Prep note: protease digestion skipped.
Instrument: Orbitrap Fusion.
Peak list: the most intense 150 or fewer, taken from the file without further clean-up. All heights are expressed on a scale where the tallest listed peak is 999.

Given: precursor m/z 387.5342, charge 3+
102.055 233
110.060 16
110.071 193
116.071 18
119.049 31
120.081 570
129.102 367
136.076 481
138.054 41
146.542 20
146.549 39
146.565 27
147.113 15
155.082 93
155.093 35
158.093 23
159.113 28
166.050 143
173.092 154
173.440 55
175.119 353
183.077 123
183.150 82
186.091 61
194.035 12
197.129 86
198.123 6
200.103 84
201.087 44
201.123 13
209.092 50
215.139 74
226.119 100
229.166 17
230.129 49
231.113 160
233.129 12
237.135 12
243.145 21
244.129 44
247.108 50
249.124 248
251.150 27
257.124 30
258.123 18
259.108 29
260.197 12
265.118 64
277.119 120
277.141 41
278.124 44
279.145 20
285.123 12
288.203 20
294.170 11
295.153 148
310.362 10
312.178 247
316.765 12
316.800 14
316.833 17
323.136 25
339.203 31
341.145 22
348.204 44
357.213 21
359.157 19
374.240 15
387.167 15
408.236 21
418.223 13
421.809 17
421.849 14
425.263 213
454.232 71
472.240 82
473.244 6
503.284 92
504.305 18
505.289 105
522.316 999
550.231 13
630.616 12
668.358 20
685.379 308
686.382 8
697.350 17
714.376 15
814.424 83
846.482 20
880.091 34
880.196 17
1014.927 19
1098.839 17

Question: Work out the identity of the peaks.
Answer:
175.119  y1 +R
312.178  y2 +H
425.263  y3 +I
522.316  y4 +P
685.379  y5 +Y
814.424  y6 +E
200.103  b2 +AQ
158.093  y1-17
294.170  y2-18
295.153  y2-17
408.236  y3-17
504.305  y4-18
505.289  y4-17
668.358  y5-17
472.240  y7-18^2
183.077  b2-17
249.124  internal-FE-28
251.150  internal-IH
259.108  internal-FE-18
277.119  internal-FE
348.204  internal-PIH
102.055  Imm-E
110.071  Imm-H
120.081  Imm-F
136.076  Imm-Y
278.124  internal-FE 13C
686.382  y5 13C

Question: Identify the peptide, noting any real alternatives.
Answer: AQFEYPIHR
Probability: 99%

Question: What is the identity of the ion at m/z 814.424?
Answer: The peak at m/z 814.424 is assigned to y6, which represents the last 6 residues (EYPIHR), charge 1+.

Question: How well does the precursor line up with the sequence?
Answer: Against the calculated m/z of 387.5331, the error is +2.9 ppm.

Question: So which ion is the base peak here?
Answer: The signal at m/z 522.316 is annotated y4: the last 4 residues (PIHR), charge 1+.

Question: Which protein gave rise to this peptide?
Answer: Transcriptional activator MN1 (MN1, Q10571), residues 405 to 413.